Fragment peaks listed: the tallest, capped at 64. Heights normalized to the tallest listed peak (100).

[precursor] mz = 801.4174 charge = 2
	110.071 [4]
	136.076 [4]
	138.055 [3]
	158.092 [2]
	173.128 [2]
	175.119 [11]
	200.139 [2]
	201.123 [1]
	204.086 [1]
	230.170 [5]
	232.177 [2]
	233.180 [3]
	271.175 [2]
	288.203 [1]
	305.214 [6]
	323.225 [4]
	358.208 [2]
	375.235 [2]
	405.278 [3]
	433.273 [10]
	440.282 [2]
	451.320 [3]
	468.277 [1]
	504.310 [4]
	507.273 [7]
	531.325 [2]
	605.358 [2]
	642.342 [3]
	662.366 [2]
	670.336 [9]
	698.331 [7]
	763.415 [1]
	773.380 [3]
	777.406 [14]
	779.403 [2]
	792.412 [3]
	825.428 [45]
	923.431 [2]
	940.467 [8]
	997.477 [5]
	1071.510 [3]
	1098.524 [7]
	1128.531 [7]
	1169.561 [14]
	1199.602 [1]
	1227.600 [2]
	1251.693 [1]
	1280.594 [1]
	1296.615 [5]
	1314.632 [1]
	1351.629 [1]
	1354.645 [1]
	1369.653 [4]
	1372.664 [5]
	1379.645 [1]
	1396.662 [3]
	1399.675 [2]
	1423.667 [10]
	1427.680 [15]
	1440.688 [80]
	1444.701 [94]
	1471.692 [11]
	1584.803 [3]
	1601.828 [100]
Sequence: [+304.2071]-QATGDYMGVSLR, 99%
Mods: a TMTpro tag on the N-terminus
Calculated monoisotopic mass: 1600.8204 Da
Bond coverage: 10 of 11
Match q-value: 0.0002
Measured neutral mass: 1600.820 Da
Order not shown by the fragments: G4-D5
Matched peaks: 136.076 [immonium Y], 158.092 [y1-17], 175.119 [y1], 271.175 [y2-17], 288.203 [y2], 305.214 [tag ion], 358.208 [y3-17], 375.235 [y3], 405.278 [a1], 433.273 [b1], 504.310 [b2], 531.325 [y5], 605.358 [b3], 777.406 [b5], 792.412 [prec-18^2+], 825.428 [y7], 940.467 [b6], 997.477 [y9], 1071.510 [b7], 1098.524 [y10], 1128.531 [b8], 1169.561 [y11], 1199.602 [a9], 1227.600 [b9], 1296.615 [b10-18], 1314.632 [b10], 1601.828 [prec]

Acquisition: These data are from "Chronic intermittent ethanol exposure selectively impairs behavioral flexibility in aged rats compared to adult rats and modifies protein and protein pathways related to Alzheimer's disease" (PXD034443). This one is from Rattus norvegicus. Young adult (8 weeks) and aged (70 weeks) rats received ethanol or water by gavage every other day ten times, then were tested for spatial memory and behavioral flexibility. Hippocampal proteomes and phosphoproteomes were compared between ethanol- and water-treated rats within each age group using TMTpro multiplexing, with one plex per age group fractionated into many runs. Experimental condition: material: hippocampus; time: aged (70 weeks old at start); tmt mix: ethanol gavage and water gavage rats; fraction: 24. Digest: trypsin. Analysis was carried out on Q Exactive HF.